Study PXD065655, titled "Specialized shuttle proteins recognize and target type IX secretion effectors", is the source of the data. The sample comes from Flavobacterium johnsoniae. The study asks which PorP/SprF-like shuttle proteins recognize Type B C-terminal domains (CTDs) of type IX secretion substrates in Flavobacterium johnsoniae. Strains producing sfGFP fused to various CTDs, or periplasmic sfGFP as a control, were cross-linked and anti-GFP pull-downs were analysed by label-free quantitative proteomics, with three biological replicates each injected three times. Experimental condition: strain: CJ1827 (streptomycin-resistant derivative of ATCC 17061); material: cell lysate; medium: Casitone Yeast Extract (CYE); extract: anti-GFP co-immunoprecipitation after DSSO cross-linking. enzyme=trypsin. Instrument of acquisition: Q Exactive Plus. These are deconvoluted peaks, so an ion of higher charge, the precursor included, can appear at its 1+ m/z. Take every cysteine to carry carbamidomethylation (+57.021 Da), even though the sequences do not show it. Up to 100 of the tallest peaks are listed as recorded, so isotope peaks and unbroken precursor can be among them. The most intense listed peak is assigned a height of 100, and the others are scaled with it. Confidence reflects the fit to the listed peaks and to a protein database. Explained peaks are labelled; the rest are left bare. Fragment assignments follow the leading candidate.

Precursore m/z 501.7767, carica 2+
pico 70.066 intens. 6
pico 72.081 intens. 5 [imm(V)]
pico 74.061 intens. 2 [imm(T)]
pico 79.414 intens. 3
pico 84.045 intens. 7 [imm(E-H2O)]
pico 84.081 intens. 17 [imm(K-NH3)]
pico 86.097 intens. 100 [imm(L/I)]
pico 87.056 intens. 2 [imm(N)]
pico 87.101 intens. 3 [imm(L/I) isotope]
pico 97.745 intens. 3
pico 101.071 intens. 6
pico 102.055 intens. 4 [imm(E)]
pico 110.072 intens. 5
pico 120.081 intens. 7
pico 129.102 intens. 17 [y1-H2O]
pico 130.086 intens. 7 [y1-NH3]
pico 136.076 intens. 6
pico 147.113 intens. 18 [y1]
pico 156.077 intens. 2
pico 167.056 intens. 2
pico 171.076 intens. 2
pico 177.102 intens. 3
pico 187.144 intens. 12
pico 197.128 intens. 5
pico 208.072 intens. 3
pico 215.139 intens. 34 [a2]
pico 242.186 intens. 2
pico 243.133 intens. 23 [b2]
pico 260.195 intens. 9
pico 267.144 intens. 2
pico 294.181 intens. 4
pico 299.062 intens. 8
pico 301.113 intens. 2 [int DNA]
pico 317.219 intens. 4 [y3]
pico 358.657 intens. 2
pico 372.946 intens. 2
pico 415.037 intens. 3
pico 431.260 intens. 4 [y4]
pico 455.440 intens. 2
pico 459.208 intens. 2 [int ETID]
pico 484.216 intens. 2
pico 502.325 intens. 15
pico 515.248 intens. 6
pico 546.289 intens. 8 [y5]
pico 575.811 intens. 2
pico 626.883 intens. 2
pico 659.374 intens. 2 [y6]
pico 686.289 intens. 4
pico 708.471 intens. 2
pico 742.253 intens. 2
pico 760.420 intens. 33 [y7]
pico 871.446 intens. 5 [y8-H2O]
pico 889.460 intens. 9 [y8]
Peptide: IETIDNAVK - 99%
Modifications: none
Molecular formula: C43H75N11O16
Precursor error: -0.5 ppm
Bond coverage: 7 of 8
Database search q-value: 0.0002
Stretches of unproven order: A7-V8